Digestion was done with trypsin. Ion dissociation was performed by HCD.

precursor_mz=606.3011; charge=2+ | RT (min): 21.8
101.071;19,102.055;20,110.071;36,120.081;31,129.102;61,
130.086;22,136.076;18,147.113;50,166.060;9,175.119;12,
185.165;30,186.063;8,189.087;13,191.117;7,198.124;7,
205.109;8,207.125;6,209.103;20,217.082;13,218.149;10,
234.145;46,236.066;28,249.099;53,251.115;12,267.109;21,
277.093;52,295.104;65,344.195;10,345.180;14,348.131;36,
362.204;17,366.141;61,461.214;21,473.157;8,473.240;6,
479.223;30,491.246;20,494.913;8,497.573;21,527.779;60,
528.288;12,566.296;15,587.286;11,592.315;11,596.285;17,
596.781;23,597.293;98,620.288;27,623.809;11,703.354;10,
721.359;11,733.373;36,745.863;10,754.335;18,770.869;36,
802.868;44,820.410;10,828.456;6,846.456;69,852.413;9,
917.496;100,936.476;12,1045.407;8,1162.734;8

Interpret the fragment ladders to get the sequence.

The precursor at m/z 606.3011, charge 2+, has a neutral mass of 1210.588 Da.

The y series is read from the C-terminus and starts from water plus a proton (19.018):
y1 147.113: +128.095 = K
y2 234.145: +87.032 = S
y3 362.204: +128.059 = Q
y4 491.246: +129.042 = E
y5 620.288: +129.042 = E
y6 733.373: +113.085 = L/I
y7 846.456: +113.083 = L/I
y8 917.496: +71.040 = A
Subtracting the last y ion from MH+: 294.10 = possibly F + M(+15.99), or M + Y (order not shown)

The b ladder begins at 1.007 (a proton) and is read from the N-terminus:
b2 295.104: +294.097 = possibly F + M(+15.99), or M + Y (order not shown)
b3 366.141: +71.037 = A
b4 479.223: +113.082 = L/I
b5 592.315: +113.092 = L/I
b6 721.359: +129.044 = E

So far the sequence reads [294.097 Da]ALLEEQSK, with masses in place of the unread parts. Mass does not tell L from I, so L stands for either.

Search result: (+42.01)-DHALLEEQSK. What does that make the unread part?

(+42.01)-DH weighs 294.096, for the gap of 294.097.
Its calculated mass is 1210.583 Da, and the precursor gives 1210.588.

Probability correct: 99%
Identified fragments: 101.071 (Q immonium), 102.055 (E immonium), 110.071 (H immonium), 129.102 (y1-H2O), 130.086 (y1-NH3), 147.113 (y1), 209.103 (int(HA)), 234.145 (y2), 267.109 (a2), 277.093 (b2-H2O), 295.104 (b2), 344.195 (y3-H2O), 345.180 (y3-NH3), 348.131 (b3-H2O), 362.204 (y3), 366.141 (b3), 461.214 (b4-H2O), 473.240 (y4-H2O), 479.223 (b4), 491.246 (y4), 527.779 (y9++), 592.315 (b5), 597.293 (precursor-H2O++), 620.288 (y5), 721.359 (b6), 733.373 (y6), 846.456 (y7), 917.496 (y8)